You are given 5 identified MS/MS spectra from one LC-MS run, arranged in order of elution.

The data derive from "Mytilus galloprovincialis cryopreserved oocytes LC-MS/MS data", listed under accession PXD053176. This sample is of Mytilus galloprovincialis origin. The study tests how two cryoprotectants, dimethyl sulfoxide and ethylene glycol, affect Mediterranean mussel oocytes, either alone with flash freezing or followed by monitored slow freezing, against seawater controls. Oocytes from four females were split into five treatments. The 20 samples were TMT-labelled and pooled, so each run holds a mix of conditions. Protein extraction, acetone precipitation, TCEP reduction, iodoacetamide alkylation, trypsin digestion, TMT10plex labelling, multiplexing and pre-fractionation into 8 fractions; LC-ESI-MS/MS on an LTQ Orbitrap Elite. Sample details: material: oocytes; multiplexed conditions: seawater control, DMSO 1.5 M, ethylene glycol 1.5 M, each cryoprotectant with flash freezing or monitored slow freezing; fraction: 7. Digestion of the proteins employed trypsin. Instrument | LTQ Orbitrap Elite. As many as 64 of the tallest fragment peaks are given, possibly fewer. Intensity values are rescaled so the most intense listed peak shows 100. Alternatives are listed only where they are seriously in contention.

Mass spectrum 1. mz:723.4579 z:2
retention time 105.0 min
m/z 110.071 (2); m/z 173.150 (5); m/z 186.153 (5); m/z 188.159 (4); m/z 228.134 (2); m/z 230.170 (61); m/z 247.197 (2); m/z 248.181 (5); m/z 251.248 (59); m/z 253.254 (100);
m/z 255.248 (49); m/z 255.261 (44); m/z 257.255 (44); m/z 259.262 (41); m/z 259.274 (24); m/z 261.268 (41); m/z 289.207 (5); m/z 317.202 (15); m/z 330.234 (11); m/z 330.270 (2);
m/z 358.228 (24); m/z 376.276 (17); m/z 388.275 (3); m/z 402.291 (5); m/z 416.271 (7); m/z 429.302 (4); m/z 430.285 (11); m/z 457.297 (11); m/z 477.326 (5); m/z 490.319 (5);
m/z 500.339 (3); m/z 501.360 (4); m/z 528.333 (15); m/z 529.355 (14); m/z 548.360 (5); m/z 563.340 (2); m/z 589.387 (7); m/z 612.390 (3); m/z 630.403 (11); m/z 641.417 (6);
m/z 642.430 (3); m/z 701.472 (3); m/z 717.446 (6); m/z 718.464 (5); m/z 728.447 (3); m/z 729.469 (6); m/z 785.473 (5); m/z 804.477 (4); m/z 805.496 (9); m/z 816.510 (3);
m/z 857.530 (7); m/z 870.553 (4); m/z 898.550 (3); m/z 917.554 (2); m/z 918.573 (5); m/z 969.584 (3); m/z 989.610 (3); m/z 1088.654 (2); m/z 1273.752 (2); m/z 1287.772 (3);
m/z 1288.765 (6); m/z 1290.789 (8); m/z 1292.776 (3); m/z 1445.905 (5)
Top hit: [TMT6plex]-QVAISGLATK[TMT6plex]
ID confidence: high, 99%
Competing matches: none
Mods: a TMT 6/10/11-plex tag on the N-terminus and a TMT 6/10/11-plex tag on K10 | Explained intensity: 26% | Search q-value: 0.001 | Observed mass: 1444.901 Da
Peak assignments:
m/z 110.071 (2) ?; m/z 173.150 (5) ?; m/z 186.153 (5) ?; m/z 188.159 (4) ?; m/z 228.134 (2) ?; m/z 230.170 (61) whole tag; m/z 247.197 (2) ?; m/z 248.181 (5) ?; m/z 251.248 (59) ?; m/z 253.254 (100) ?;
m/z 255.248 (49) ?; m/z 255.261 (44) ?; m/z 257.255 (44) ?; m/z 259.262 (41) ?; m/z 259.274 (24) ?; m/z 261.268 (41) ?; m/z 289.207 (5) ?; m/z 317.202 (15) ?; m/z 330.234 (11) a1; m/z 330.270 (2) ?;
m/z 358.228 (24) b1; m/z 376.276 (17) y1; m/z 388.275 (3) ?; m/z 402.291 (5) ?; m/z 416.271 (7) ?; m/z 429.302 (4) a2; m/z 430.285 (11) ?; m/z 457.297 (11) b2; m/z 477.326 (5) y2; m/z 490.319 (5) ?;
m/z 500.339 (3) a3; m/z 501.360 (4) ?; m/z 528.333 (15) b3; m/z 529.355 (14) ?; m/z 548.360 (5) y3; m/z 563.340 (2) ?; m/z 589.387 (7) ?; m/z 612.390 (3) ?; m/z 630.403 (11) ?; m/z 641.417 (6) b4;
m/z 642.430 (3) ?; m/z 701.472 (3) ?; m/z 717.446 (6) ?; m/z 718.464 (5) y5; m/z 728.447 (3) b5; m/z 729.469 (6) ?; m/z 785.473 (5) b6; m/z 804.477 (4) ?; m/z 805.496 (9) y6; m/z 816.510 (3) ?;
m/z 857.530 (7) ?; m/z 870.553 (4) a7; m/z 898.550 (3) b7; m/z 917.554 (2) ?; m/z 918.573 (5) y7; m/z 969.584 (3) b8; m/z 989.610 (3) y8; m/z 1088.654 (2) ?; m/z 1273.752 (2) ?; m/z 1287.772 (3) ?;
m/z 1288.765 (6) ?; m/z 1290.789 (8) ?; m/z 1292.776 (3) ?; m/z 1445.905 (5) p

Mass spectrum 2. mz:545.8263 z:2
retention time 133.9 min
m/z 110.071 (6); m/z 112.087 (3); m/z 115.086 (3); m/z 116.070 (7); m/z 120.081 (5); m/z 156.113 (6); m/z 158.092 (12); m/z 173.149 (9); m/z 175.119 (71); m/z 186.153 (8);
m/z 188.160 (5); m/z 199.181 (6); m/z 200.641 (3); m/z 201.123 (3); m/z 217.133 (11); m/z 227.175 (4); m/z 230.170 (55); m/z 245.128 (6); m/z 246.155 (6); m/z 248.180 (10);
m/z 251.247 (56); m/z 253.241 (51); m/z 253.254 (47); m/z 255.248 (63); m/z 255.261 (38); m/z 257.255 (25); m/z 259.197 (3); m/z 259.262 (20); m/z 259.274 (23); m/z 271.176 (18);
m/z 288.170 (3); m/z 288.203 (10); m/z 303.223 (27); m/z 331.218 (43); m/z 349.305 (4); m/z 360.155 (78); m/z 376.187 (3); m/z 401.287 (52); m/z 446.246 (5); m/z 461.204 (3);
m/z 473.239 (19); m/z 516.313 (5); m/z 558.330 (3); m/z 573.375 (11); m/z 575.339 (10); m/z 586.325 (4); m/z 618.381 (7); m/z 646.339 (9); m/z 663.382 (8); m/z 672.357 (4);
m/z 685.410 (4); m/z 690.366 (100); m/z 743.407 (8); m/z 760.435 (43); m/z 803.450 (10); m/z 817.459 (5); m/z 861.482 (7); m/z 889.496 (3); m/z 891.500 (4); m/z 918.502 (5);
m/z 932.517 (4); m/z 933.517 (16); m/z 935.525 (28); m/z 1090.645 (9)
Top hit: [TMT6plex]-TPFDILR
ID confidence: high, 99%
Competing matches: none
Mods: a TMT 6/10/11-plex tag on the N-terminus | Explained intensity: 52% | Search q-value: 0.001 | Observed mass: 1089.638 Da
Peak assignments:
m/z 110.071 (6) ?; m/z 112.087 (3) Imm-R-NH3; m/z 115.086 (3) ?; m/z 116.070 (7) ?; m/z 120.081 (5) Imm-F; m/z 156.113 (6) ?; m/z 158.092 (12) y1-NH3; m/z 173.149 (9) ?; m/z 175.119 (71) y1; m/z 186.153 (8) ?;
m/z 188.160 (5) ?; m/z 199.181 (6) ?; m/z 200.641 (3) ?; m/z 201.123 (3) ?; m/z 217.133 (11) ?; m/z 227.175 (4) ?; m/z 230.170 (55) whole tag; m/z 245.128 (6) ?; m/z 246.155 (6) ?; m/z 248.180 (10) ?;
m/z 251.247 (56) ?; m/z 253.241 (51) ?; m/z 253.254 (47) ?; m/z 255.248 (63) ?; m/z 255.261 (38) ?; m/z 257.255 (25) ?; m/z 259.197 (3) ?; m/z 259.262 (20) ?; m/z 259.274 (23) ?; m/z 271.176 (18) y2-NH3;
m/z 288.170 (3) ?; m/z 288.203 (10) y2; m/z 303.223 (27) a1; m/z 331.218 (43) b1; m/z 349.305 (4) ?; m/z 360.155 (78) int(PFD); m/z 376.187 (3) int(FDI); m/z 401.287 (52) y3; m/z 446.246 (5) ?; m/z 461.204 (3) ?;
m/z 473.239 (19) int(PFDI); m/z 516.313 (5) y4; m/z 558.330 (3) ?; m/z 573.375 (11) ?; m/z 575.339 (10) b3; m/z 586.325 (4) int(PFDIL); m/z 618.381 (7) ?; m/z 646.339 (9) ?; m/z 663.382 (8) y5; m/z 672.357 (4) b4-H2O;
m/z 685.410 (4) ?; m/z 690.366 (100) b4; m/z 743.407 (8) y6-NH3; m/z 760.435 (43) y6; m/z 803.450 (10) b5; m/z 817.459 (5) ?; m/z 861.482 (7) ?; m/z 889.496 (3) ?; m/z 891.500 (4) ?; m/z 918.502 (5) ?;
m/z 932.517 (4) ?; m/z 933.517 (16) ?; m/z 935.525 (28) ?; m/z 1090.645 (9) p

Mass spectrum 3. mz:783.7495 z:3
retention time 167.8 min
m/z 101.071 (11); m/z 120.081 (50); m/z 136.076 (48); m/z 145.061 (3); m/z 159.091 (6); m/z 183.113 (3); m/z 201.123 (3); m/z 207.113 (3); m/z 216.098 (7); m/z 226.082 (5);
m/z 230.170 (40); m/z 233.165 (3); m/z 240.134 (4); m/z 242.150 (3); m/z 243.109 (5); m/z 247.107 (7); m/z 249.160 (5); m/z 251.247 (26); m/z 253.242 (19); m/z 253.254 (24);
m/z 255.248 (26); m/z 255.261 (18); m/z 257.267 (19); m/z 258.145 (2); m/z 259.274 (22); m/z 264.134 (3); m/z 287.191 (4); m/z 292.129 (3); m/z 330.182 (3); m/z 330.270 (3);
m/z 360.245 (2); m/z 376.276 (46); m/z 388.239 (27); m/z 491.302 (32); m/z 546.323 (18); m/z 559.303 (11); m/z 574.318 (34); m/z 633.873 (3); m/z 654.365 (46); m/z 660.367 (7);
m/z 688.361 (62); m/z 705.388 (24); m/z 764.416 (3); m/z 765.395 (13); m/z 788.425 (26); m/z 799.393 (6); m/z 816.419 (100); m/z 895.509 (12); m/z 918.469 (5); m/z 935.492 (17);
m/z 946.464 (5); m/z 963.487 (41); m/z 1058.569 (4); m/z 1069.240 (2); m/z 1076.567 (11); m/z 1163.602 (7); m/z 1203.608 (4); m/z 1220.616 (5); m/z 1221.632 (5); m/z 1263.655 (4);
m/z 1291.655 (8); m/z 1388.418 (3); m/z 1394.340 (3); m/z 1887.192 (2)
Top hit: [TMT6plex]-GTWNQFLSGAYLQYDK[TMT6plex]
ID confidence: high, 99%
Competing matches: none
Mods: a TMT 6/10/11-plex tag on the N-terminus and a TMT 6/10/11-plex tag on K16 | Explained intensity: 75% | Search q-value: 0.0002 | Observed mass: 2348.227 Da
Peak assignments:
m/z 101.071 (11) Imm-Q; m/z 120.081 (50) Imm-F; m/z 136.076 (48) Imm-Y; m/z 145.061 (3) int(SG); m/z 159.091 (6) Imm-W; m/z 183.113 (3) int(LS-H2O); m/z 201.123 (3) int(LS); m/z 207.113 (3) ?; m/z 216.098 (7) int(SGA); m/z 226.082 (5) ?;
m/z 230.170 (40) whole tag; m/z 233.165 (3) ?; m/z 240.134 (4) int(LSG-H2O); m/z 242.150 (3) int(LQ); m/z 243.109 (5) int(NQ); m/z 247.107 (7) ?; m/z 249.160 (5) ?; m/z 251.247 (26) ?; m/z 253.242 (19) ?; m/z 253.254 (24) ?;
m/z 255.248 (26) ?; m/z 255.261 (18) ?; m/z 257.267 (19) ?; m/z 258.145 (2) int(LSG); m/z 259.274 (22) ?; m/z 264.134 (3) int(QY-CO); m/z 287.191 (4) b1; m/z 292.129 (3) int(QY); m/z 330.182 (3) ?; m/z 330.270 (3) ?;
m/z 360.245 (2) a2; m/z 376.276 (46) y1; m/z 388.239 (27) b2; m/z 491.302 (32) y2; m/z 546.323 (18) a3; m/z 559.303 (11) ?; m/z 574.318 (34) b3; m/z 633.873 (3) ?; m/z 654.365 (46) y3; m/z 660.367 (7) a4;
m/z 688.361 (62) b4; m/z 705.388 (24) ?; m/z 764.416 (3) y4-H2O; m/z 765.395 (13) y4-NH3; m/z 788.425 (26) a5; m/z 799.393 (6) b5-NH3; m/z 816.419 (100) b5; m/z 895.509 (12) y5; m/z 918.469 (5) ?; m/z 935.492 (17) a6;
m/z 946.464 (5) b6-NH3; m/z 963.487 (41) b6; m/z 1058.569 (4) y6; m/z 1069.240 (2) ?; m/z 1076.567 (11) b7; m/z 1163.602 (7) b8; m/z 1203.608 (4) b9-NH3; m/z 1220.616 (5) b9; m/z 1221.632 (5) ?; m/z 1263.655 (4) ?;
m/z 1291.655 (8) b10; m/z 1388.418 (3) ?; m/z 1394.340 (3) ?; m/z 1887.192 (2) ?

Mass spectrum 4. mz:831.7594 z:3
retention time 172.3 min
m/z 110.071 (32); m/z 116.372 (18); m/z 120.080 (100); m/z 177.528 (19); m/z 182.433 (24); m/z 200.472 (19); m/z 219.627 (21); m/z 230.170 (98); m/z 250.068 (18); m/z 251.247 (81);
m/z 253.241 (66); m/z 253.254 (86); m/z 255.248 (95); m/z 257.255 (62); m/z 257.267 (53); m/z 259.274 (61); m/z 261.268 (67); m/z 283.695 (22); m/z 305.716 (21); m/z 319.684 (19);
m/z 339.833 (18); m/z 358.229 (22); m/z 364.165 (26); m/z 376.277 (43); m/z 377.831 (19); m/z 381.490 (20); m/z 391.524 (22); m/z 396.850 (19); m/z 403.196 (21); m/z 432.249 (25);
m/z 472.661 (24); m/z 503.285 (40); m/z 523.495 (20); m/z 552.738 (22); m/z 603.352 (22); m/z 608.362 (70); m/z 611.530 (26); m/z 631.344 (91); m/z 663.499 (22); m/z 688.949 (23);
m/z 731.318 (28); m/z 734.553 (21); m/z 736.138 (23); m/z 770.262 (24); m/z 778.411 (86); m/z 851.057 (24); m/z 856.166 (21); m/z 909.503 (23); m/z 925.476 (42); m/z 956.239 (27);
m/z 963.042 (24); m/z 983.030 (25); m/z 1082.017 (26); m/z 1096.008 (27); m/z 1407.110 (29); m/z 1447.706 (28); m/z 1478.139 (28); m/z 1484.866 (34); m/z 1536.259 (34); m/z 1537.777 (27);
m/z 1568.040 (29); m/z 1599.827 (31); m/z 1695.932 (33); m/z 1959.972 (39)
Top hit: [TMT6plex]-AMAQFFSVNEETGMITMK[TMT6plex]
ID confidence: fairly high, 90%
Competing matches: none
Mods: a TMT 6/10/11-plex tag on the N-terminus and a TMT 6/10/11-plex tag on K18 | Explained intensity: 28% | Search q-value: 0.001 | Observed mass: 2492.256 Da
Peak assignments:
m/z 110.071 (32) ?; m/z 116.372 (18) ?; m/z 120.080 (100) Imm-F; m/z 177.528 (19) ?; m/z 182.433 (24) ?; m/z 200.472 (19) ?; m/z 219.627 (21) ?; m/z 230.170 (98) whole tag; m/z 250.068 (18) ?; m/z 251.247 (81) ?;
m/z 253.241 (66) ?; m/z 253.254 (86) ?; m/z 255.248 (95) ?; m/z 257.255 (62) ?; m/z 257.267 (53) ?; m/z 259.274 (61) ?; m/z 261.268 (67) ?; m/z 283.695 (22) ?; m/z 305.716 (21) ?; m/z 319.684 (19) ?;
m/z 339.833 (18) ?; m/z 358.229 (22) ?; m/z 364.165 (26) ?; m/z 376.277 (43) y1; m/z 377.831 (19) ?; m/z 381.490 (20) ?; m/z 391.524 (22) ?; m/z 396.850 (19) ?; m/z 403.196 (21) ?; m/z 432.249 (25) b2;
m/z 472.661 (24) ?; m/z 503.285 (40) b3; m/z 523.495 (20) ?; m/z 552.738 (22) ?; m/z 603.352 (22) a4; m/z 608.362 (70) y3; m/z 611.530 (26) ?; m/z 631.344 (91) b4; m/z 663.499 (22) ?; m/z 688.949 (23) ?;
m/z 731.318 (28) ?; m/z 734.553 (21) ?; m/z 736.138 (23) ?; m/z 770.262 (24) ?; m/z 778.411 (86) b5; m/z 851.057 (24) ?; m/z 856.166 (21) ?; m/z 909.503 (23) y6; m/z 925.476 (42) b6; m/z 956.239 (27) ?;
m/z 963.042 (24) ?; m/z 983.030 (25) ?; m/z 1082.017 (26) ?; m/z 1096.008 (27) ?; m/z 1407.110 (29) ?; m/z 1447.706 (28) ?; m/z 1478.139 (28) ?; m/z 1484.866 (34) ?; m/z 1536.259 (34) ?; m/z 1537.777 (27) ?;
m/z 1568.040 (29) ?; m/z 1599.827 (31) ?; m/z 1695.932 (33) ?; m/z 1959.972 (39) ?

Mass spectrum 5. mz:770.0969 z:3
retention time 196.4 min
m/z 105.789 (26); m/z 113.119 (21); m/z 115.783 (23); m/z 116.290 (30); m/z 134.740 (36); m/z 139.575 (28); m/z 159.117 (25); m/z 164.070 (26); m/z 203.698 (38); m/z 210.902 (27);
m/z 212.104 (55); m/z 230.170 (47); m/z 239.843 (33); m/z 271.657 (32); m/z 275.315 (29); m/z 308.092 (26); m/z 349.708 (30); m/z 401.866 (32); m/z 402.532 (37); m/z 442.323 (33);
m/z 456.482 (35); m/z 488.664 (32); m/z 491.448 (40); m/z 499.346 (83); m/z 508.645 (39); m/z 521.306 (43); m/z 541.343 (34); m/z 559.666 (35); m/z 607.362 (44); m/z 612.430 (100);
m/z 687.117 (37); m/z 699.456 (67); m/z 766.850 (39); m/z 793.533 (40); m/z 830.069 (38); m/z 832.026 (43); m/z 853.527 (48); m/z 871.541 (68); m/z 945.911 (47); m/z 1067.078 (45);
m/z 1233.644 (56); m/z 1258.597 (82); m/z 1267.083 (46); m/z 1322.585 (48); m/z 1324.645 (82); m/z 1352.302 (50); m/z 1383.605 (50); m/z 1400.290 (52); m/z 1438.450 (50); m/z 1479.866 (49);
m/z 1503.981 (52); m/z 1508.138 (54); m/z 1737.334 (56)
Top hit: [TMT6plex]-LVGLSATLPNYEDVATFLR
ID confidence: fairly high, 90%
Competing matches: none
Mods: a TMT 6/10/11-plex tag on the N-terminus | Explained intensity: 25% | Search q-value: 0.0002 | Observed mass: 2307.269 Da
Peak assignments:
m/z 105.789 (26) ?; m/z 113.119 (21) ?; m/z 115.783 (23) ?; m/z 116.290 (30) ?; m/z 134.740 (36) ?; m/z 139.575 (28) ?; m/z 159.117 (25) ?; m/z 164.070 (26) ?; m/z 203.698 (38) ?; m/z 210.902 (27) ?;
m/z 212.104 (55) ?; m/z 230.170 (47) whole tag; m/z 239.843 (33) ?; m/z 271.657 (32) ?; m/z 275.315 (29) ?; m/z 308.092 (26) ?; m/z 349.708 (30) ?; m/z 401.866 (32) ?; m/z 402.532 (37) ?; m/z 442.323 (33) b2;
m/z 456.482 (35) ?; m/z 488.664 (32) ?; m/z 491.448 (40) ?; m/z 499.346 (83) b3; m/z 508.645 (39) ?; m/z 521.306 (43) ?; m/z 541.343 (34) ?; m/z 559.666 (35) ?; m/z 607.362 (44) y5; m/z 612.430 (100) b4;
m/z 687.117 (37) ?; m/z 699.456 (67) b5; m/z 766.850 (39) ?; m/z 793.533 (40) ?; m/z 830.069 (38) ?; m/z 832.026 (43) ?; m/z 853.527 (48) b7-H2O; m/z 871.541 (68) b7; m/z 945.911 (47) ?; m/z 1067.078 (45) ?;
m/z 1233.644 (56) ?; m/z 1258.597 (82) ?; m/z 1267.083 (46) ?; m/z 1322.585 (48) ?; m/z 1324.645 (82) y11; m/z 1352.302 (50) ?; m/z 1383.605 (50) ?; m/z 1400.290 (52) ?; m/z 1438.450 (50) ?; m/z 1479.866 (49) ?;
m/z 1503.981 (52) ?; m/z 1508.138 (54) ?; m/z 1737.334 (56) ?